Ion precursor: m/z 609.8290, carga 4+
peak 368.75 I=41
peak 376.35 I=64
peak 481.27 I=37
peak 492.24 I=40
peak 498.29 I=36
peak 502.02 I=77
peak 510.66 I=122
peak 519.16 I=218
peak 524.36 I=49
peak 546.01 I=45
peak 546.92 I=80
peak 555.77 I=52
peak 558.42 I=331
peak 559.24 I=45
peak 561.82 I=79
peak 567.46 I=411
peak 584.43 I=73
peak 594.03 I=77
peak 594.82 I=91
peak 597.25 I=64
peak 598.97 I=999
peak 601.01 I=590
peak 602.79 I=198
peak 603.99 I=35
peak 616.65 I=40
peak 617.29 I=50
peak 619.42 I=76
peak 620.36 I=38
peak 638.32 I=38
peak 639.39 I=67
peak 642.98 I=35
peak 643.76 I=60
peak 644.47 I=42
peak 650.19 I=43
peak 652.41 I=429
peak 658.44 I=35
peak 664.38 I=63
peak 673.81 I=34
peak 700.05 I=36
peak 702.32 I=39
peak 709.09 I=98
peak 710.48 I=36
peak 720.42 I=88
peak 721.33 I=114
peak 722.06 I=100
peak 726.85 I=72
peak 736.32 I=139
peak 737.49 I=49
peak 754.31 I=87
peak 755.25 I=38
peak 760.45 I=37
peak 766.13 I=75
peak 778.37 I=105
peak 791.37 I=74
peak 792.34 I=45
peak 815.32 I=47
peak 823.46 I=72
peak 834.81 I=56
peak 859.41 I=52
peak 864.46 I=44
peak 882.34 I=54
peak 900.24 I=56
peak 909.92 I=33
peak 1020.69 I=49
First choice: unknown
Neutral mass: 2435.287 Da

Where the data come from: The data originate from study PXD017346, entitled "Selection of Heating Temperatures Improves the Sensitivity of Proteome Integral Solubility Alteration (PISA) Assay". Sample source (organism): Homo sapiens. Lysates reduced (TCEP), alkylated (iodoacetamide), SP3 on-bead Lys-C/trypsin digestion, TMT labelling, pooling, high-pH reversed-phase fractionation into 24 fractions; LC-MS/MS with FAIMS on Orbitrap Fusion. Experimental condition: material: cell line lysate. Digestion of the proteins employed trypsin. The spectra come from Orbitrap Fusion, and fragmentation was by CID. Fragment tolerance: 0.5 m/z.